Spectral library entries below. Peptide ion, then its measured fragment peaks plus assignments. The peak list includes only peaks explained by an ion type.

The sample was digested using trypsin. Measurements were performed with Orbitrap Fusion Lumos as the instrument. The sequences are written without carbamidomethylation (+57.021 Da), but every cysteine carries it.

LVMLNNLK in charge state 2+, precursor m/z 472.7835
#1 104.053   601 "M immonium"
#2 129.102   288 "y(1)-H2O"
#3 130.086   207 "y(1)-NH3"
#4 147.112   467 "y(1)"
#5 185.165   9854 "a(2)"
#6 200.138   181 "internal LN-CO"
#7 201.099   170 "internal NN-CO"
#8 203.121   372 "internal VM-CO"
#9 213.159   2720 "b(2)"
#10 217.137   716 "internal ML-CO"
#11 228.134   467 "internal LN"
#12 229.093   943 "internal NN"
#13 231.115   201 "internal VM"
#14 245.130   450 "internal ML"
#15 260.197   575 "y(2)"
#16 342.178   1287 "internal LNN"
#17 344.201   198 "b(3)"
#18 357.210   428 "y(3)-NH3"
#19 359.175   840 "internal MLN"
#20 374.238   901 "y(3)"
#21 455.261   303 "internal LNNL"
#22 488.282   2251 "y(4)"
#23 584.342   181 "y(5)-NH3"
#24 601.366   2991 "y(5)"
#25 715.380   906 "y(6)-NH3"
#26 732.405   10000 "y(6)"
#27 814.444   165 "y(7)-NH3"
#28 831.473   1716 "y(7)"
Assignment confidence: 99%